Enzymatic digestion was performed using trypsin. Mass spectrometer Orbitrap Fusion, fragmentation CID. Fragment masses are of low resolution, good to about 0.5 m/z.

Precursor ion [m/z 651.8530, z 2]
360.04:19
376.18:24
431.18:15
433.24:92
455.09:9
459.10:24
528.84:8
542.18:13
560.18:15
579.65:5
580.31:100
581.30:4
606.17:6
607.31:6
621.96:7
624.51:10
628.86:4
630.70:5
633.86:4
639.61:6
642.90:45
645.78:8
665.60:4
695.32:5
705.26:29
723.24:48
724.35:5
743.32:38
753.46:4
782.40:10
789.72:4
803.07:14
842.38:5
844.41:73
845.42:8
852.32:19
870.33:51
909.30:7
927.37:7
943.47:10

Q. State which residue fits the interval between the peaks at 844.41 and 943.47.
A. The gap amounts to 99.06; the matching residue is valine (V) at residue mass 99.07.

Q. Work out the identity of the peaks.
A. 580.31 -> y3, 433.24 -> y2, 844.41 -> y5, 870.33 -> b7, 723.24 -> b6, 642.90 -> prec-H2O²⁺, 743.32 -> y4, 705.26 -> b6-H2O, 459.10 -> b4, 376.18 -> y1, 360.04 -> b3, 852.32 -> b7-H2O, 560.18 -> b5, 431.18 -> a4, 542.18 -> b5-H2O, 943.47 -> y6, 528.84 -> y7²⁺, 845.42 -> y5 13C, 927.37 -> b8, 909.30 -> b8-H2O, 695.32 -> a6, 724.35 -> b6 13C, 842.38 -> a7, 581.30 -> y3 13C

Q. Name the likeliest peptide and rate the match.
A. MDLVTYFGK(+229.16) [0.99]

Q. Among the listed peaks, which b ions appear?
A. b3, b4, b5, b6, b7 and b8.

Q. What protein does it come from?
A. 2',3'-cyclic-nucleotide 3'-phosphodiesterase (CNP, P09543), residues 236 to 244.